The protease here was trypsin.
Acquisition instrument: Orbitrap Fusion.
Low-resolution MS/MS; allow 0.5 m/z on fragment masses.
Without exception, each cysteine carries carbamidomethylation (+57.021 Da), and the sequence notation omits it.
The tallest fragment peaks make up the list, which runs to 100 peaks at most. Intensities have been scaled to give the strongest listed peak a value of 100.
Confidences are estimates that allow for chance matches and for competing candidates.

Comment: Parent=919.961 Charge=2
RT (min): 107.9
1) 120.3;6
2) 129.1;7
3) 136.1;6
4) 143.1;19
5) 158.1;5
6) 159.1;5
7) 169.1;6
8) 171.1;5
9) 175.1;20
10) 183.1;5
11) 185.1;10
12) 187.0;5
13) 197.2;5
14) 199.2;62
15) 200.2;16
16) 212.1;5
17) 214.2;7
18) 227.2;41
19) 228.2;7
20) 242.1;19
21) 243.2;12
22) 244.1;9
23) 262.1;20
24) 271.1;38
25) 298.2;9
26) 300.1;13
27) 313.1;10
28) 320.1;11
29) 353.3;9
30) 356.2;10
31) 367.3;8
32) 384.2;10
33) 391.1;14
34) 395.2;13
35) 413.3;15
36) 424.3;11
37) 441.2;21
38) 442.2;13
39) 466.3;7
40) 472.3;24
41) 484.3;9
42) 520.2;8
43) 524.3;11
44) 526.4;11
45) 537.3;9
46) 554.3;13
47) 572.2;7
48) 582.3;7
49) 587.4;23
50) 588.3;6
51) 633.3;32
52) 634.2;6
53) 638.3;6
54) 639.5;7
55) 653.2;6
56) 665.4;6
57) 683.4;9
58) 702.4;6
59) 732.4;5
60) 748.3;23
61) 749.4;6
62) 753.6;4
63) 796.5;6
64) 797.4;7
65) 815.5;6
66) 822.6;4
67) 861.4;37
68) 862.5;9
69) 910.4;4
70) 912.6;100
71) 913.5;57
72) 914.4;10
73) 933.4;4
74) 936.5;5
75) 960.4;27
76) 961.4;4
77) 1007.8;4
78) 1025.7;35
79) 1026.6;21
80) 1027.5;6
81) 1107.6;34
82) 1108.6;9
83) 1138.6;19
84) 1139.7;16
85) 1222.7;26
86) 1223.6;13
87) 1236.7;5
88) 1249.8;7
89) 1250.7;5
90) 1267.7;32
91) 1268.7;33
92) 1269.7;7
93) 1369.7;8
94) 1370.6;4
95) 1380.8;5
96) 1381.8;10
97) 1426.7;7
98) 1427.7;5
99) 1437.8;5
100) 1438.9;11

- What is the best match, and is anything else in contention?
  ILADGFDFVLDLEESR, 0.99

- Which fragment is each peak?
  175.1: y1, 262.1: y2, 391.1: y3, 520.2: y4, 633.3: y5, 748.3: y6, 861.4: y7, 1107.6: y9, 554.3: y9 2+, 1222.7: y10, 1369.7: y11, 1426.7: y12, 227.2: b2, 298.2: b3, 413.3: b4, 732.4: b7, 158.1: y1-NH3, 395.2: b4-H2O, 199.2: a2, 960.4: y8 or b9-H2O, 634.2: y5 isotope, 749.4: y6 isotope, 862.5: y7 isotope, 1108.6: y9 isotope, 1223.6: y10 isotope, 1370.6: y11 isotope, 1427.7: y12 isotope

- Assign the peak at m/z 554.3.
  You are looking at y9 2+ at m/z 554.3, which corresponds to the last 9 residues (FVLDLEESR), charge 2+.